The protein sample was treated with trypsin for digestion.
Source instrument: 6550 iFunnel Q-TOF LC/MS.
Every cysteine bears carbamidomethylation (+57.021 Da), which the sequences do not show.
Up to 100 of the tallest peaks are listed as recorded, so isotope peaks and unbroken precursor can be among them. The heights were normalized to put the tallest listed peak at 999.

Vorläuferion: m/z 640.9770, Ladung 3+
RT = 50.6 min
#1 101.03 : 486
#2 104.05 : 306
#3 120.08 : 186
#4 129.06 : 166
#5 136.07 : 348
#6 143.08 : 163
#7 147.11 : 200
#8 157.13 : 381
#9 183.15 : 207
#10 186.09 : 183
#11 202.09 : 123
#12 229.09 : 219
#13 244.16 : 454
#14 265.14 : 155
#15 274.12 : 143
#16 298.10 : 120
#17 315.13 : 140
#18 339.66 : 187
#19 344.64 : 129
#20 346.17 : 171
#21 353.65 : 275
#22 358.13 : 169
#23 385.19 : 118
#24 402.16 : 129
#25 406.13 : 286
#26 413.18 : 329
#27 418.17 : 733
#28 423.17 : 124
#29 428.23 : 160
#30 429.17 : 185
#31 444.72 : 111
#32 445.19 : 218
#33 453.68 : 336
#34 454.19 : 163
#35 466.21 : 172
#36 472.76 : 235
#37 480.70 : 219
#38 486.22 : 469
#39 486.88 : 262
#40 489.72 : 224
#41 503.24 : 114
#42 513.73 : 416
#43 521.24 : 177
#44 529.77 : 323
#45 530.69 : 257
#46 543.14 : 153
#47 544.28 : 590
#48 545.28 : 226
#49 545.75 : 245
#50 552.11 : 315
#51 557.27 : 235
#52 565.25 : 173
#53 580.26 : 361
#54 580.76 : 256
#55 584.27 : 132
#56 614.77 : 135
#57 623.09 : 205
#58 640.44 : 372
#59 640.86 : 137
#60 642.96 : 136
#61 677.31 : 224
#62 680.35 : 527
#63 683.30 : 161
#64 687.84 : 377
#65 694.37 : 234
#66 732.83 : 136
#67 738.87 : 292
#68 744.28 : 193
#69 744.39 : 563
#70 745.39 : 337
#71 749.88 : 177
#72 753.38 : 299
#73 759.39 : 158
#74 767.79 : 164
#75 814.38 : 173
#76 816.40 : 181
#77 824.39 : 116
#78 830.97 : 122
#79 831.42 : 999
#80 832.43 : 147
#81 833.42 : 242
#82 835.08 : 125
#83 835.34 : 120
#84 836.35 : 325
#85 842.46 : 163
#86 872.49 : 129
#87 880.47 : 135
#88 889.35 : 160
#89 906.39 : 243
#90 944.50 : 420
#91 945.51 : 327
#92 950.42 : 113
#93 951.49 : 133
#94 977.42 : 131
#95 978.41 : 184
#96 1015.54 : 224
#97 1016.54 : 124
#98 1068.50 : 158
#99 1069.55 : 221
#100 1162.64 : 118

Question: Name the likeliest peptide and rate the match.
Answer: QYMPWEAALSSLSYFK (99%)

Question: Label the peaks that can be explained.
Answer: 147.11 [y1], 544.28 [y4], 744.39 [y6], 831.42 [y7], 944.50 [y8], 472.76 [y8(2+)], 1015.54 [y9], 749.88 [y13(2+)], 423.17 [b3], 835.34 [b6], 906.39 [b7], 977.42 [b8], 1069.55 [y10-NH3], 274.12 [b2-H2O], 889.35 [b7-NH3], 104.05 [imm. M], 120.08 [imm. F], 136.07 [imm. Y], 545.28 [y4 iso1], 745.39 [y6 iso1], 832.43 [y7 iso1], 1016.54 [y9 iso1]